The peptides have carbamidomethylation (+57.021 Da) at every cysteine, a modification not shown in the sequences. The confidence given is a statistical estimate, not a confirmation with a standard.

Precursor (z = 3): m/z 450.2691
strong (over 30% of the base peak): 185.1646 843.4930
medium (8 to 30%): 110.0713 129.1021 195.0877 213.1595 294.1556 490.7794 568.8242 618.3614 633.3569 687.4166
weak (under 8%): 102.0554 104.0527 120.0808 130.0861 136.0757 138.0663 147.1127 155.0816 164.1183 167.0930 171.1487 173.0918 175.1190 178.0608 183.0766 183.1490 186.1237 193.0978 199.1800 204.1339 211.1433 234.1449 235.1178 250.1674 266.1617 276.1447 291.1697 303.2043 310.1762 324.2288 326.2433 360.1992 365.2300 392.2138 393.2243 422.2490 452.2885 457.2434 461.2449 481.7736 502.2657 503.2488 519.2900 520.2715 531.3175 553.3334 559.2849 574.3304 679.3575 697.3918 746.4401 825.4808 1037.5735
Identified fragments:
| m/z | ion |
|---|---|
| 147.1127 | y1 |
| 234.1449 | y2 |
| 291.1697 | y3 |
| 392.2138 | y4 |
| 520.2715 | y5 |
| 633.3569 | y6 |
| 746.4401 | y7 |
| 843.4930 | y8 |
| 422.2490 | y8(2+) |
| 490.7794 | y9(2+) |
| 1037.5735 | y10 |
| 519.2900 | y10(2+) |
| 568.8242 | y11(2+) |
| 618.3614 | y12(2+) |
| 213.1595 | b2 |
| 129.1021 | y1-18 |
| 130.0861 | y1-17 |
| 502.2657 | y5-18 |
| 503.2488 | y5-17 |
| 825.4808 | y8-18 |
| 481.7736 | y9-18(2+) |
| 185.1646 | a2 |
| 167.0930 | internal-GH-28 |
| 183.1490 | internal-PL-28 |
| 195.0877 | internal-GH |
| 211.1433 | internal-PL |
| 235.1178 | internal-HP |
| 294.1556 | internal-VGH |
| 324.2288 | internal-PLL |
| 393.2243 | internal-VVGH |
| 452.2885 | internal-PLLQ |
| 553.3334 | internal-PLLQT |
| 110.0713 | imm. H |
Hits:
1. IVVGHPLLQTGSK, probability 99%
Calculated mass: 1347.7874 Da; Precursor mass error: -1.5 ppm; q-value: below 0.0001; Source protein: Sorting nexin-3 (SMACR_12098, A0A8S8ZN66); Residues: 114-126
Probably co-isolated: VIIITGGAR (2+), giving y1 175.1190, b3 326.2433, y4 360.1992, y5 461.2449, y6 574.3304, y7 687.4166

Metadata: Material from Sordaria macrospora was analysed. Conditions of this sample: strain: R19027 (wild type); genotype: wild type; genome: PRJNA391581; material: mycelium; time: 7 days; medium: BMM liquid medium; method: trypsin digestion, pH 8. enzyme=trypsin.